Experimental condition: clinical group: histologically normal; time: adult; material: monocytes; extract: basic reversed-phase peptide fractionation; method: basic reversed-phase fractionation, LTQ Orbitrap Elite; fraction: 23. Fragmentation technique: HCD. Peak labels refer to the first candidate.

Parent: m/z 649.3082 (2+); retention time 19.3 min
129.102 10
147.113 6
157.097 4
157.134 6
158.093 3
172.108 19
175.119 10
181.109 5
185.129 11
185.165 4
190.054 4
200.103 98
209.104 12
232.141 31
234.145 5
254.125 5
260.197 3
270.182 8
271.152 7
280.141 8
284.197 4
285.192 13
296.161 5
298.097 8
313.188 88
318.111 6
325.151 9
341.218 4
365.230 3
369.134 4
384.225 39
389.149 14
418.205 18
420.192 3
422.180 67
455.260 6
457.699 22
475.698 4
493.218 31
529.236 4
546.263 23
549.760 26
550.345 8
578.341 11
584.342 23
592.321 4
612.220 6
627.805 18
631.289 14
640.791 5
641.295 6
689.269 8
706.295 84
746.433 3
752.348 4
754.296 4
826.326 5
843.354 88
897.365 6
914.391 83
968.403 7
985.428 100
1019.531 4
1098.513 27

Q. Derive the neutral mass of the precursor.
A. Subtract 1.00728 from the m/z and multiply the result by 2: 1296.602 Da.

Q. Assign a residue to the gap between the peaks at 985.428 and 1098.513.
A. The gap comes to 113.085. The residue that fits is leucine or isoleucine (L/I), residue mass 113.084.

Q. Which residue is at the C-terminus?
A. R (arginine).

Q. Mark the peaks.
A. int. LA-CO = 157.134; y1-NH3 = 158.093; a2 = 172.108; y1 = 175.119; int. AH-CO = 181.109; int. LA = 185.129; b2 = 200.103; int. AH = 209.104; y2 = 232.141; int. AAH = 280.141; int. VLA = 284.197; a3 = 285.192; int. HC[Carbamidomethyl] = 298.097; b3 = 313.188; int. AHC[Carbamidomethyl] = 369.134; b4 = 384.225; y4 = 418.205; y7²⁺ = 422.180; b5 = 455.260; y8²⁺ = 457.699; y9²⁺ = 493.218; y5-NH3 = 529.236; y5 = 546.263; y10²⁺ = 549.760; b6 = 592.321; p-NH3²⁺ = 640.791; p-NH3²⁺ iso1 = 641.295; y6-NH3 = 689.269; y6 = 706.295; b7 = 752.348; y7-NH3 = 826.326; y7 = 843.354; y8-NH3 = 897.365; y8 = 914.391; y9-NH3 = 968.403; y9 = 985.428; y10 = 1098.513

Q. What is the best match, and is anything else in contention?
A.
1) [Carbamyl]-GVLAAHC[Carbamidomethyl]QGEGR (confident)

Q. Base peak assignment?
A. The peak at m/z 985.428 is assigned to y9, which represents the last 9 residues (AAHCQGEGR), charge 1+.

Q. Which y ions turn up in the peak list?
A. y1, y2, y4, y5, y6, y7, y8, y9 and y10.

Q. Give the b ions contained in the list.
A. b2, b3, b4, b5, b6 and b7.